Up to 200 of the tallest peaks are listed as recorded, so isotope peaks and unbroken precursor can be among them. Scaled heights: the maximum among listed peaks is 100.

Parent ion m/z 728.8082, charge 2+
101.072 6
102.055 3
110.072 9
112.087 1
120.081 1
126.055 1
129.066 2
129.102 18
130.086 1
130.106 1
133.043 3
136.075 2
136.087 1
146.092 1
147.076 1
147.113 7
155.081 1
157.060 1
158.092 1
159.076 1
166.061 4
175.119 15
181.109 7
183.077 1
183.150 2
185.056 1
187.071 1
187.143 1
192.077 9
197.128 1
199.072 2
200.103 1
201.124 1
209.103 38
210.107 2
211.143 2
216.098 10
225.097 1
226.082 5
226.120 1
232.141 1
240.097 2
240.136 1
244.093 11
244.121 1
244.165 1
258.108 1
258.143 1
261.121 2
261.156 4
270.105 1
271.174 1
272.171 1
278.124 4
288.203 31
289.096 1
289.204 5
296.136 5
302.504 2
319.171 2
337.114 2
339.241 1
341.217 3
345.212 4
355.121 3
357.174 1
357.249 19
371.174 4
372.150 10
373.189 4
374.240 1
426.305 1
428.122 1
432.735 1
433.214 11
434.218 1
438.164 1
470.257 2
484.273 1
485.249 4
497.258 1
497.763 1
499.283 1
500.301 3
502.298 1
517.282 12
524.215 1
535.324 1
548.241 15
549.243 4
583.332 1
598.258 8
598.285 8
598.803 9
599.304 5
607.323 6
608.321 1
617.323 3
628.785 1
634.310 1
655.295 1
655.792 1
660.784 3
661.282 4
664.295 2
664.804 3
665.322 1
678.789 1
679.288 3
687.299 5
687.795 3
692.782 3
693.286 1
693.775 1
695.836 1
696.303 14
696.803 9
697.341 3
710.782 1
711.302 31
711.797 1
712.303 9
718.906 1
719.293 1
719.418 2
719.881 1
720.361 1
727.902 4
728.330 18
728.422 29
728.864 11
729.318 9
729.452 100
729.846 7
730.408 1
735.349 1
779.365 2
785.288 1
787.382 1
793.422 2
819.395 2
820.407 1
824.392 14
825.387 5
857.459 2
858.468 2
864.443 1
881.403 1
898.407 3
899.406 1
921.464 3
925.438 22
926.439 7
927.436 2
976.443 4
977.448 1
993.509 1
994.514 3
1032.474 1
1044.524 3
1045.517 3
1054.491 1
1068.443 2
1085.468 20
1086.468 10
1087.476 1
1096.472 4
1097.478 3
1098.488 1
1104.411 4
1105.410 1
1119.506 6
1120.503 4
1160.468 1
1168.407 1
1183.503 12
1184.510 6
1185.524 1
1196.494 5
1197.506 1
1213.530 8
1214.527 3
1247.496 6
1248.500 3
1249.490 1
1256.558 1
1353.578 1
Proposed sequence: NEQC[Carbamidomethyl]TLYDNSGR
Chance of being right: 0.99
Mods: carbamidomethylation on C4
Bond coverage: 10 of 11
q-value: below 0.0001
Observed mass: 1455.602 Da
Order not shown by the fragments: N1-E2
Annotated peaks: {"175.12": "y1", "232.14": "y2", "319.17": "y3", "433.21": "y4", "548.24": "y5", "711.30": "y6", "824.39": "y7", "925.44": "y8", "1085.47": "y9", "1213.53": "y10", "244.09": "b2", "372.15": "b3", "158.09": "y1-NH3", "1068.44": "y9-NH3", "1196.49": "y10-NH3", "598.26": "y10-H2O(2+)", "226.08": "b2-H2O", "355.12": "b3-NH3", "216.10": "a2", "101.07": "imm. Q", "102.06": "imm. E", "112.09": "imm. R-NH3", "133.04": "imm. C(cam)", "136.08": "imm. Y", "434.22": "y4 iso1", "549.24": "y5 iso1", "712.30": "y6 iso1", "926.44": "y8 iso1", "927.44": "y8 iso2", "1086.47": "y9 iso1", "1087.48": "y9 iso2", "1197.51": "y10-NH3 iso1", "1214.53": "y10 iso1"}
Further peaks fit a co-eluting peptide: AHSSM[Oxidation]M[Oxidation]GDGFDIR (2+, m/z 728.30): b2 209.10, y2 288.20, b3 296.14, y5 607.32, y7 779.37, y10 1160.47, b11 1168.41, y11 1247.50

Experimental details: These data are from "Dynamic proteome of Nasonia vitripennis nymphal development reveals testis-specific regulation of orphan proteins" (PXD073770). Sample organism: Nasonia vitripennis. Proteins were subjected to digestion with trypsin. Note that the instrument was Q Exactive HF.